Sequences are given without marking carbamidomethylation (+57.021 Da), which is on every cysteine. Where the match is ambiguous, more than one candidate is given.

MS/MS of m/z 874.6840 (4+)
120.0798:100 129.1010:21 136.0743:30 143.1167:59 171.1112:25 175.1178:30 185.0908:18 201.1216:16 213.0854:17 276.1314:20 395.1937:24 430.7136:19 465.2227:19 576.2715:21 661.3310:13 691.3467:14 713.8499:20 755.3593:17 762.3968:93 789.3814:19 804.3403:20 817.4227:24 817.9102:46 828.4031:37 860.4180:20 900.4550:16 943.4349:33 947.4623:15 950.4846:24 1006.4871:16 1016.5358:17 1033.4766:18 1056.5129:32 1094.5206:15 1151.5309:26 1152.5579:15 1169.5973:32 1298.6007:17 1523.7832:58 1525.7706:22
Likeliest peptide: GLPPTDHLQASFGFQTFQPSGILLDHQTWTR
Posterior probability: 90%
Modified residues: none; Molecular formula: C160H235N43O46; Error: -8.6 ppm; Matched intensity: 60%; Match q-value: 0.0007; Taxon: Homo sapiens; Neutral mass: 3494.707 Da; Peptide ends: one end was not made by the enzyme; Order not fixed by the main ion series: G1-L2, P3-G13, F14-Q15, T16-Q18, P19-I22, Q27-T30
What each peak is: y1 175.12; y5 691.35; y6 828.40; y7 943.43; y8 1056.51; y9 1169.60; y13 1523.78; y13²⁺ 762.40; y16²⁺ 950.48; b2 171.11; b13²⁺ 661.33; y14-H2O²⁺ 817.42; y14-NH3²⁺ 817.91; a2 143.12; internal-PS 185.09; internal-FQ 276.13; F immonium 120.08

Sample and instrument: Sample: Homo sapiens. Proteolysis: trypsin. The instrument used was Q Exactive HF.